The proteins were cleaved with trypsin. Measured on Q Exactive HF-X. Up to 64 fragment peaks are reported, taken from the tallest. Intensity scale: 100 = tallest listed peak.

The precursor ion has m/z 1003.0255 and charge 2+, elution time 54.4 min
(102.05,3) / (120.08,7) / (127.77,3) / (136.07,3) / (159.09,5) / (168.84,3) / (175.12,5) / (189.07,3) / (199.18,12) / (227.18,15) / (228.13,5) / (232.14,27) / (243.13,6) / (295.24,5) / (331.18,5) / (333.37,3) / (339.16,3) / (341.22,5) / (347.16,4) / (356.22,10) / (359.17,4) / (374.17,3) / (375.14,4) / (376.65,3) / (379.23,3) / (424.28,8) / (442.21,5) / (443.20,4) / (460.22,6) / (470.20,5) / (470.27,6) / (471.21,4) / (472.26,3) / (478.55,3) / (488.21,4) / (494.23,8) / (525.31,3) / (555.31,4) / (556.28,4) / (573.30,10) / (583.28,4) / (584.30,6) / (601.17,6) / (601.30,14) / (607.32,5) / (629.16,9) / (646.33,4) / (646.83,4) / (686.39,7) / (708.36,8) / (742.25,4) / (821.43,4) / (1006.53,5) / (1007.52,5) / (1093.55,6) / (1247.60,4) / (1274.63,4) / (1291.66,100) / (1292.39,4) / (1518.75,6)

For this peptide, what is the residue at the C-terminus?
R, arginine.

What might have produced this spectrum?
LLEMGGIPTSGQITLFDGR
Posterior probability: 99%
Other candidates: nothing close

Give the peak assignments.
m/z 175.12: y1 +R
m/z 232.14: y2 +G
m/z 347.16: y3 +D
m/z 494.23: y4 +F
m/z 607.32: y5 +L
m/z 708.36: y6 +T
m/z 821.43: y7 +I
m/z 1006.53: y9 +GQ
m/z 1093.55: y10 +S
m/z 1291.66: y12 +PT
m/z 646.33: y12²⁺
m/z 227.18: b2 +LL
m/z 356.22: b3 +E
m/z 601.30: b6 +MGG
m/z 1274.63: y12-NH3
m/z 583.28: b6-H2O
m/z 199.18: a2
m/z 573.30: a6
m/z 228.13: internal-GGI
m/z 243.13: internal-LE
m/z 359.17: internal-MGGI
m/z 374.17: internal-LEM
m/z 584.30: internal-PTSGQI
m/z 102.05: imm. E
m/z 120.08: imm. F
m/z 646.83: y12²⁺ 13C

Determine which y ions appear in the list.
y1, y2, y3, y4, y5, y6, y7, y9, y10 and y12.

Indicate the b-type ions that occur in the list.
b2, b3 and b6.

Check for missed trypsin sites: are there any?
No, none.